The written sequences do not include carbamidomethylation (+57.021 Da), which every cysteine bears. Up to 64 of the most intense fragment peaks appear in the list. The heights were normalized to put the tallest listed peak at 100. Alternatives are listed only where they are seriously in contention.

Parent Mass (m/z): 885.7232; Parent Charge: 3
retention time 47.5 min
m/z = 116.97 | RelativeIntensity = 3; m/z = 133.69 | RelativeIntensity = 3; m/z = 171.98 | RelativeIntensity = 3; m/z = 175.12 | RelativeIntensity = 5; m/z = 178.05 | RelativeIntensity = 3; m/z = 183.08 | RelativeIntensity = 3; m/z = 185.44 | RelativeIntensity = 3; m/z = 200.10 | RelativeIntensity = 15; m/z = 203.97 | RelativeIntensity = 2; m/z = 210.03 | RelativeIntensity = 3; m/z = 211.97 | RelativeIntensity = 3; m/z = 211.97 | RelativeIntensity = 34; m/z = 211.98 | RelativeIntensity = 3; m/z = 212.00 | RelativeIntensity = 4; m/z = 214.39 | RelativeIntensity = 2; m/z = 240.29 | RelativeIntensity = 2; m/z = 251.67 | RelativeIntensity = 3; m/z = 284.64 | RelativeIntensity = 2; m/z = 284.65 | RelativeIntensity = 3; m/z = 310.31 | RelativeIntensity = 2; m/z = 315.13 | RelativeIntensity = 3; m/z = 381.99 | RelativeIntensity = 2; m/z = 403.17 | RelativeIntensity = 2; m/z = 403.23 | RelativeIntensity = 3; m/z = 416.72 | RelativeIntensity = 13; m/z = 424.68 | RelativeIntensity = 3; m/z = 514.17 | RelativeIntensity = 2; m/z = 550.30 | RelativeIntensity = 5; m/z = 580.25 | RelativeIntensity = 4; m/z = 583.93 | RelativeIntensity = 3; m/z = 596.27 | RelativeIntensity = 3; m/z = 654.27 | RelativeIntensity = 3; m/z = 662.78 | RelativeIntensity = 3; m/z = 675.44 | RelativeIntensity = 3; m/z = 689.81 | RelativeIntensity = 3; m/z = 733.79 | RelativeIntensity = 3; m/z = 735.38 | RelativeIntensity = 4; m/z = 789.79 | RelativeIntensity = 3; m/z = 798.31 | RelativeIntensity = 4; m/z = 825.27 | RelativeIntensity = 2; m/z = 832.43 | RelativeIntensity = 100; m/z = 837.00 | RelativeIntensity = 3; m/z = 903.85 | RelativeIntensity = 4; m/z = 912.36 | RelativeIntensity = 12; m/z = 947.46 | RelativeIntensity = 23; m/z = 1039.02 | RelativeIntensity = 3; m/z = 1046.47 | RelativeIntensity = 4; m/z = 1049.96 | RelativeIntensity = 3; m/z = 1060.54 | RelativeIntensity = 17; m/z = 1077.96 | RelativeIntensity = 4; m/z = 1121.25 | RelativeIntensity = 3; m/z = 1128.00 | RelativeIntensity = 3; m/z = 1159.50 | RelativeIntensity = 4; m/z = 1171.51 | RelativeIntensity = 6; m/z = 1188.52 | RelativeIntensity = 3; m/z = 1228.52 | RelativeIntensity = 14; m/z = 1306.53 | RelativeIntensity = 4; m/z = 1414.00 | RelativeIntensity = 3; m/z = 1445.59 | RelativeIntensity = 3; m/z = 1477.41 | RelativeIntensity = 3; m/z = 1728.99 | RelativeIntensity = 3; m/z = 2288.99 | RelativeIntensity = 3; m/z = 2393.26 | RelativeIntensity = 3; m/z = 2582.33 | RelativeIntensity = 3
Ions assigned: 832.43: y7 | 947.46: y8 | 1060.54: y9 | 200.10: b2 | 1228.52: y21²⁺ | 416.72: y7²⁺ | 912.36: b16²⁺ | 550.30: y4 | 175.12: y1 | 1306.53: b12 | 1159.50: b11 | 735.38: y6 | 903.85: b16-NH3²⁺ | 1077.96: y18²⁺ | 798.31: b14²⁺ | 580.25: b11²⁺ | 403.23: y3 | 183.08: b2-NH3 | 789.79: b14-NH3²⁺ | 733.79: b13²⁺ | 315.13: b3 | 403.17: internal-CEL
Potential peptides:
1. AQDSVGRSDNEM[+15.9949]CELDPGQFIDR (confident)
PTMs: oxidation on M12; Backbone bonds with an ion: 13 of 22; Taxon: Homo sapiens

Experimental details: The analysed material came from Homo sapiens. Recorded for this sample: strain: U2OS; material: cells; method: Q Exactive HF; fraction: F2. Cleaved with trypsin. The spectra were recorded with HCD fragmentation.